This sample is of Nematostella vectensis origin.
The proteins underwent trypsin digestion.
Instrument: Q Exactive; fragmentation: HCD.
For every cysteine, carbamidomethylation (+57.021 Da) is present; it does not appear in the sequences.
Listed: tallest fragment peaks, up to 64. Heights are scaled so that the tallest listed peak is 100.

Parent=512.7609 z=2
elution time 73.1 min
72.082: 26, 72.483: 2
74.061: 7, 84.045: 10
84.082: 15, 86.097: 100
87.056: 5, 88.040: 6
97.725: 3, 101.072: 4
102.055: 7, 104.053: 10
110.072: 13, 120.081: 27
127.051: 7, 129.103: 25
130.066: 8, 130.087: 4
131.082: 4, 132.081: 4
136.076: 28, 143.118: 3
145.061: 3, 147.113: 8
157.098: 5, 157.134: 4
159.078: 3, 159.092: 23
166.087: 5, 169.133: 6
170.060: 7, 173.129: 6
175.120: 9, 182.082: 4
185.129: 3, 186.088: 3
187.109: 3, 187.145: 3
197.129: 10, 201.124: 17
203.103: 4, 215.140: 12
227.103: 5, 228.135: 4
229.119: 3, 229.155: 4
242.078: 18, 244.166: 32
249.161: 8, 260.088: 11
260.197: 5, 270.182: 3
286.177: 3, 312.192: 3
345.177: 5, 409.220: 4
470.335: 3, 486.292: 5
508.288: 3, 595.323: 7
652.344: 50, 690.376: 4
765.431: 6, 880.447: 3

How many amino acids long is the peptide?
It contains 10 residues.

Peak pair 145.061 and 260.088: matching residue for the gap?
Observed 115.027, residue mass 115.027, matched to aspartate (D).

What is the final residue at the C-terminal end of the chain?
Arginine, symbol R.

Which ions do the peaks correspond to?
Imm-V	72.082
Imm-L/I	86.097
Imm-D	88.040
Imm-F	120.081
b2-H2O	127.051
b2	145.061
y1	175.120
internal-SV	187.109
internal-DI-CO	201.124
internal-DI	229.119
b3-H2O	242.078
b3	260.088
y3	409.220
y4	508.288
y5	595.323
y6	652.344
y7	765.431
y8	880.447

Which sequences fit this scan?
GSDIGSVFSR 0.99

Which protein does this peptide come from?
Three-domain arginine kinase (I0FXI8), residues 960 to 969 (other genes whose proteins hold it: 3).

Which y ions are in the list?
y1, y3, y4, y5, y6, y7 and y8.

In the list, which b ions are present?
b2 and b3.

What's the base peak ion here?
For m/z 86.097, the assignment is Imm-L/I: the immonium ion of leucine or isoleucine.